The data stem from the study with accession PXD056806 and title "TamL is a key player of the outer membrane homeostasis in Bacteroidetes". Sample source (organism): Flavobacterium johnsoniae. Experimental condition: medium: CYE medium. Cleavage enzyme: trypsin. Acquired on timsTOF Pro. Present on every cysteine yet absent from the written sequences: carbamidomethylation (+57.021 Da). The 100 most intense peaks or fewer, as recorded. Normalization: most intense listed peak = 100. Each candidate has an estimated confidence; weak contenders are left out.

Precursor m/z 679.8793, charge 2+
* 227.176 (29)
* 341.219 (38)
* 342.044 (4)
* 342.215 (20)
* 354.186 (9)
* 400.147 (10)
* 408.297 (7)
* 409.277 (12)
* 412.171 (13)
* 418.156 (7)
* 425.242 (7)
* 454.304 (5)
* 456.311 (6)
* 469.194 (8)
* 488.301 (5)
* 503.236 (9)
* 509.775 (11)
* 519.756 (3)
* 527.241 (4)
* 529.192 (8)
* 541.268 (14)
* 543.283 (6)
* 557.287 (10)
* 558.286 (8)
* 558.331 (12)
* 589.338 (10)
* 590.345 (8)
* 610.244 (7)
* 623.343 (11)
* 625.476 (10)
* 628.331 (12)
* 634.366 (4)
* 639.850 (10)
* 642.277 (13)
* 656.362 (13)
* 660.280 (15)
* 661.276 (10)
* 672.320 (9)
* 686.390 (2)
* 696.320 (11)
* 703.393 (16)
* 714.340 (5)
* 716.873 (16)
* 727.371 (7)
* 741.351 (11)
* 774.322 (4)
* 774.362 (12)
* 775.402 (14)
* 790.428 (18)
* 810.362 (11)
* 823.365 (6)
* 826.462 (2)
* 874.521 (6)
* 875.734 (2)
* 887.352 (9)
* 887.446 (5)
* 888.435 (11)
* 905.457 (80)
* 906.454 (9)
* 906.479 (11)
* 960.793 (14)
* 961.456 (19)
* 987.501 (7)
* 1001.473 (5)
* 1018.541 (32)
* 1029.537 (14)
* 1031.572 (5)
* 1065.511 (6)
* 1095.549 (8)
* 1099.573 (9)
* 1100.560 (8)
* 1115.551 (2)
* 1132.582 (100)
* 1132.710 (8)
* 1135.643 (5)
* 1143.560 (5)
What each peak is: {"227.176": "b(2)+", "341.219": "b(3)+", "418.156": "int. DSNT", "454.304": "b(4)+", "488.301": "y(4)+", "509.775": "y(9)++", "623.343": "y(11)++", "656.362": "b(6)+", "703.393": "y(6)+", "790.428": "y(7)+", "887.446": "y(8)-H2O+", "888.435": "y(8)-NH3+", "905.457": "y(8)+", "906.454": "y(8)+ 13C", "1018.541": "y(9)+", "1115.551": "y(10)-NH3+", "1132.582": "y(10)+"}
Possible identities:
  LINIDSNTLEVK (0.99)
Molecular formula: C59H103N15O21 | Precursor mass error: -0.9 ppm | Share of listed intensity explained: 43% | Backbone bonds with an ion: 7 of 11 | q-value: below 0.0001 | Organism: Flavobacterium johnsoniae | Measured neutral mass: 1357.744 Da | Order taken from the database: N7-T8, L9-K12